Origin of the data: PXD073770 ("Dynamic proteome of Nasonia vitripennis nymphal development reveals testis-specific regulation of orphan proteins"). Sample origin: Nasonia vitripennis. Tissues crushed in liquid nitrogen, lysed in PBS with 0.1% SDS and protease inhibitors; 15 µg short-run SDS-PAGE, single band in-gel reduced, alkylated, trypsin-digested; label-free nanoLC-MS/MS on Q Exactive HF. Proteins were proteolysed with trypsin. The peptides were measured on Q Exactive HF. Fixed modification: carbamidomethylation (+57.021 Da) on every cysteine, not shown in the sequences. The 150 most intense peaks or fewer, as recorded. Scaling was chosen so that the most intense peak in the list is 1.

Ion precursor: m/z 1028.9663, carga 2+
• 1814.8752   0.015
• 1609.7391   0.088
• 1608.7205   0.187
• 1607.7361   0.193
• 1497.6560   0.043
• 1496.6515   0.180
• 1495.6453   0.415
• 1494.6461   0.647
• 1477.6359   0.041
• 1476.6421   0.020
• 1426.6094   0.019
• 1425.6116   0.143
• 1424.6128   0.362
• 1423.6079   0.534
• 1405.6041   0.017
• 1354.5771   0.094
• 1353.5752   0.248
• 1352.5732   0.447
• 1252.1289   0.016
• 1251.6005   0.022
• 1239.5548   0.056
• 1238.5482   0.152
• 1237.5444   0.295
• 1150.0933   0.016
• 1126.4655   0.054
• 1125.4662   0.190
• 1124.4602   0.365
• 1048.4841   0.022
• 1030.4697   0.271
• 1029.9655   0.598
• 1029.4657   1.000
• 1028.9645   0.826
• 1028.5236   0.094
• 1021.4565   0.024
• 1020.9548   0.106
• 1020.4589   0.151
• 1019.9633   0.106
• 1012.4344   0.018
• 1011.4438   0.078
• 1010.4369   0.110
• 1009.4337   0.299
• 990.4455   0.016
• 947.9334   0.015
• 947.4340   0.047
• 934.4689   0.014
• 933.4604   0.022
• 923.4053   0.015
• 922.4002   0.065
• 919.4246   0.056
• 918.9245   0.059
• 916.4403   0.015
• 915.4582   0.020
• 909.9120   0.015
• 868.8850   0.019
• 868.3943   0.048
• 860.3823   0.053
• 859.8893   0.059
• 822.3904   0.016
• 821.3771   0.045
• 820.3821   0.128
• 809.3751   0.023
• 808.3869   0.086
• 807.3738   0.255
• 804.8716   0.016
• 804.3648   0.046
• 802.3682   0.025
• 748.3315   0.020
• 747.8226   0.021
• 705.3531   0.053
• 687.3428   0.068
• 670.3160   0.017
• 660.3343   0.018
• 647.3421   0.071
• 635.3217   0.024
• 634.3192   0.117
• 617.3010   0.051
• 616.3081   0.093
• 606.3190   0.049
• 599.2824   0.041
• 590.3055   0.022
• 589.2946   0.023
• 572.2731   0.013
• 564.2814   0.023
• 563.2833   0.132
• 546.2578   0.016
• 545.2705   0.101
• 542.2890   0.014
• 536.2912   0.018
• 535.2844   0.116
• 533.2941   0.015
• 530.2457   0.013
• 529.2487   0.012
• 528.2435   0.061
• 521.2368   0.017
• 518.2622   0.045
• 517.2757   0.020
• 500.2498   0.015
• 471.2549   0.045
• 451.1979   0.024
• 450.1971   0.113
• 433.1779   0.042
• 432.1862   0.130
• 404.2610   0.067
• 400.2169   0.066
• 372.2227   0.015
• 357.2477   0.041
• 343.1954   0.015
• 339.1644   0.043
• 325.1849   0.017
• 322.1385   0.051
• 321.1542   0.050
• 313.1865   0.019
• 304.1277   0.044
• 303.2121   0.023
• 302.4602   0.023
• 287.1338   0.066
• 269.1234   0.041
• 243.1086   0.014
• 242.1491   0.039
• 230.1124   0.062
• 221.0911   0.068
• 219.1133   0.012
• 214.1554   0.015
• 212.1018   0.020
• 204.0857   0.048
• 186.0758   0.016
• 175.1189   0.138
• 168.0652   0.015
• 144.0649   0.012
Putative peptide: YGTQLAADIDSDCGGETKR, probability 0.99
Modified residues: only the fixed ones | Calculated mass: 2055.9167 Da | Precursor mass error: +0.6 ppm | Matched intensity: 88%
Peak identities: 175.1189 is y1, 212.1018 is TQ-H2O internal, 214.1554 is QL-CO internal, 221.0911 is b2, 230.1124 is TQ internal, 242.1491 is QL internal, 269.1234 is GTQ-H2O internal, 287.1338 is GTQ internal, 303.2121 is y2, 304.1277 is b3-H2O, 313.1865 is QLA internal, 322.1385 is b3, 325.1849 is TQL-H2O internal, 343.1954 is TQL internal, 400.2169 is GTQL internal, 404.2610 is y3, 432.1862 is b4-H2O, 450.1971 is b4, 451.1979 is b4 isotope, 533.2941 is y4, 535.2844 is a5, 536.2912 is a5 isotope, 545.2705 is b5-H2O, 546.2578 is b5-NH3, 563.2833 is b5, 564.2814 is b5 isotope, 606.3190 is a6, 616.3081 is b6-H2O, 634.3192 is b6, 635.3217 is b6 isotope, 647.3421 is y6, 687.3428 is b7-H2O, 705.3531 is b7, 747.8226 is y14^2, 802.3682 is b8-H2O, 804.3648 is y15^2, 804.8716 is y15^2 isotope, 807.3738 is y7, 820.3821 is b8, 859.8893 is y16-NH3^2, 868.3943 is y16^2, 909.9120 is y17-H2O^2, 915.4582 is b9-H2O, 916.4403 is b9-NH3, 918.9245 is y17^2, 919.4246 is y17^2 isotope, 922.4002 is y8, 923.4053 is y8 isotope, 933.4604 is b9, 934.4689 is b9 isotope, 947.4340 is y18^2, 947.9334 is y18^2 isotope, 1009.4337 is y9, 1010.4369 is y9 isotope, 1011.4438 is y9 2nd isotope, 1019.9633 is prec-H2O^2, 1020.4589 is prec-NH3^2, 1020.9548 is prec-NH3^2 isotope, 1021.4565 is prec-NH3^2 2nd isotope, 1028.9645 is prec^2, 1029.4657 is prec^2 isotope, 1029.9655 is prec^2 2nd isotope, 1030.4697 is prec^2 3rd isotope, 1048.4841 is b10, 1124.4602 is y10, 1125.4662 is y10 isotope, 1126.4655 is y10 2nd isotope, 1237.5444 is y11, 1238.5482 is y11 isotope, 1239.5548 is y11 2nd isotope, 1352.5732 is y12, 1353.5752 is y12 isotope, 1354.5771 is y12 2nd isotope, 1405.6041 is y13-H2O, 1423.6079 is y13, 1424.6128 is y13 isotope, 1425.6116 is y13 2nd isotope, 1426.6094 is y13 3rd isotope, 1476.6421 is y14-H2O, 1477.6359 is y14-NH3, 1494.6461 is y14, 1495.6453 is y14 isotope, 1496.6515 is y14 2nd isotope, 1497.6560 is y14 3rd isotope, 1607.7361 is y15